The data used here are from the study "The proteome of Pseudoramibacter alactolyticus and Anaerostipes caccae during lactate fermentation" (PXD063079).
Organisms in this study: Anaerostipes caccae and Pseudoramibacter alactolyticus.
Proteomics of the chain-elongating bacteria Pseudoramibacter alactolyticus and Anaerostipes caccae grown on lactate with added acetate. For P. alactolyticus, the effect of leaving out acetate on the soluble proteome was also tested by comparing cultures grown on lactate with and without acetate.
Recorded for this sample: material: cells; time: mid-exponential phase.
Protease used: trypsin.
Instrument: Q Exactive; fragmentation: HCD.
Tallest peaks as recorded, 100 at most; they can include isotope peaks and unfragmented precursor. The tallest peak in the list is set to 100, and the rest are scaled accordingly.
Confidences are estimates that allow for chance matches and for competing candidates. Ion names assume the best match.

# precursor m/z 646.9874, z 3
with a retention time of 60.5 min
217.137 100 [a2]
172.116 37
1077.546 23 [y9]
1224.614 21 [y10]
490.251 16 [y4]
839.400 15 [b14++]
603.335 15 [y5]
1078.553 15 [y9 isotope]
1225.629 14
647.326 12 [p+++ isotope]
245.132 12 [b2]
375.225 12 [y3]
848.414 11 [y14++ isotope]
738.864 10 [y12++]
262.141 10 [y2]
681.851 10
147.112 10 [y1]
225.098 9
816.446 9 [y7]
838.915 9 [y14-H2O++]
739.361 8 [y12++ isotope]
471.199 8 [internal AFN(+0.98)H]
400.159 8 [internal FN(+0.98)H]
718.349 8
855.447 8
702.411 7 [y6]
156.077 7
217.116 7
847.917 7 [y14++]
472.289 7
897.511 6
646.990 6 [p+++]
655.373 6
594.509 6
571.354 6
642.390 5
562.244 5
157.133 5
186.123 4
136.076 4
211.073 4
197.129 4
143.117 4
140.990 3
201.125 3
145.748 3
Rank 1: MIAFN(+0.98)HFNFNVLDLDK - 80% or MIAFNHFN(+0.98)FNVLDLDK - 10%
The site of the modification is ambiguous.
Measured neutral mass: 1937.940 Da